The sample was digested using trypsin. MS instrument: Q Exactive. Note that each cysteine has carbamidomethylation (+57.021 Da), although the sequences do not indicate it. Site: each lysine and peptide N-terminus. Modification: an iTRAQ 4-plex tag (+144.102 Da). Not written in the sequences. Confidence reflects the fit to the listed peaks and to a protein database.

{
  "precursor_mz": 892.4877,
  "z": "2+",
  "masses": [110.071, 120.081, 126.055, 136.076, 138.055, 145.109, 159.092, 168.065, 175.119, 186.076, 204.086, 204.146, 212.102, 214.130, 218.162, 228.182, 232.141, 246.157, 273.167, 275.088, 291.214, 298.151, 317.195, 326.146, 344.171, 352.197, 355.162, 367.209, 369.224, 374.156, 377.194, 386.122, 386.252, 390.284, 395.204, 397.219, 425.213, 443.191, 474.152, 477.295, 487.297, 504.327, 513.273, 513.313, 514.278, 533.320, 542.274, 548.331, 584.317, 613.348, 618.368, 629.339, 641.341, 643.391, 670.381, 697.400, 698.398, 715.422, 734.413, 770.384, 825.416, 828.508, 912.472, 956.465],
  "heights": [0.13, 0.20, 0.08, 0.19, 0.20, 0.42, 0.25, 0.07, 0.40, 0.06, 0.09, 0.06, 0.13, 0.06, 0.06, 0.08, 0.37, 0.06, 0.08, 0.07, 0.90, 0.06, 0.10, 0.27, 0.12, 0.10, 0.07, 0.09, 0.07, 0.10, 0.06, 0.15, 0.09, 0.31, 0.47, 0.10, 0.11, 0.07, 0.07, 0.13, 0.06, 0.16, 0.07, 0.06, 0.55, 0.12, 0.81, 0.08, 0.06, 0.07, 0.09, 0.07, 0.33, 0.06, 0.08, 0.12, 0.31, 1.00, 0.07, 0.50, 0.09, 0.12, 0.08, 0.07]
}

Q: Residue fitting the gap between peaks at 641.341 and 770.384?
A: The spacing comes out at 129.043. That corresponds to glutamate (E), residue mass 129.043.

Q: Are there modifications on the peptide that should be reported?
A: Modifications to report: none.

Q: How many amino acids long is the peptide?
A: 12 residues in total.

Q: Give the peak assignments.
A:
y1	291.214
y2	390.284
y3	504.327
y4	618.368
y5	715.422
y6	828.508
b1	232.141
b2	395.204
b3	542.274
b4	641.341
b5	770.384
b6	956.465
y3-17	487.297
y5-17	698.398
b2-18	377.194
a1	204.146
a2	367.209
a3	514.278
a4	613.348
int. PN	212.102
int. PNN	326.146
int. PNNV	425.213
Imm-F	120.081
Imm-Y	136.076
Imm-W	159.092
cleaved tag	145.109

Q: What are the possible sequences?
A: {"SYFVEWIPNNVK": "99%"}

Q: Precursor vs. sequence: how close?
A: Error in ppm: +3.4 (calculated m/z 892.4847).